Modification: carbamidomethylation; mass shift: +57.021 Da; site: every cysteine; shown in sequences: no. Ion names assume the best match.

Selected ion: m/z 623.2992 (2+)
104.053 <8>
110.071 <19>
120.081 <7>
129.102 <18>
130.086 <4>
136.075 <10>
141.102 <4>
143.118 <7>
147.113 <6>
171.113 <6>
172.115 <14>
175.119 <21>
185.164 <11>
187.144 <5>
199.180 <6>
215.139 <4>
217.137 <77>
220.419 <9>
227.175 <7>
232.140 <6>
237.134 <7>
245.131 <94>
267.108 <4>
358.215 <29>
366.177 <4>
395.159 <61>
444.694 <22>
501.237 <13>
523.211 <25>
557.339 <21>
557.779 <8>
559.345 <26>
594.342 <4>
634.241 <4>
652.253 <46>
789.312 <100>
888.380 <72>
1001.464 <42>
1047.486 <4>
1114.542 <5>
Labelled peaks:
104.053 → Imm-M
110.071 → Imm-H
175.119 → y(1)+
199.180 → LI-CO internal
217.137 → a(2)+
227.175 → LI internal
232.140 → y(2)+
237.134 → VH internal
245.131 → b(2)+
267.108 → HE internal
358.215 → b(3)+
366.177 → VHE internal
395.159 → y(6)++
444.694 → y(7)++
501.237 → y(8)++
523.211 → y(4)+
557.779 → y(9)++
594.342 → b(5)+
634.241 → y(5)-H2O+
652.253 → y(5)+
789.312 → y(6)+
888.380 → y(7)+
1001.464 → y(8)+
1114.542 → y(9)+
ID: MLIVHECMGR
Match probability: 99%
Mods: only the fixed ones
Calculated mass: 1244.5828 Da
Backbone bonds with an ion: 8 of 9
Order taken from the database: C7-M8

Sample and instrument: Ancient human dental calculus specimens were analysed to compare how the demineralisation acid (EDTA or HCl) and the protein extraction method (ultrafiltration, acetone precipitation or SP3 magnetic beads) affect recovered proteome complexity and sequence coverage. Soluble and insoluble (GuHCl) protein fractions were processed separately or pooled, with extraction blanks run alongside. Experimental condition: organism: Homo sapiens; material: ancient dental calculus; protein fraction: insoluble (GuHCl). Cleavage enzyme: trypsin.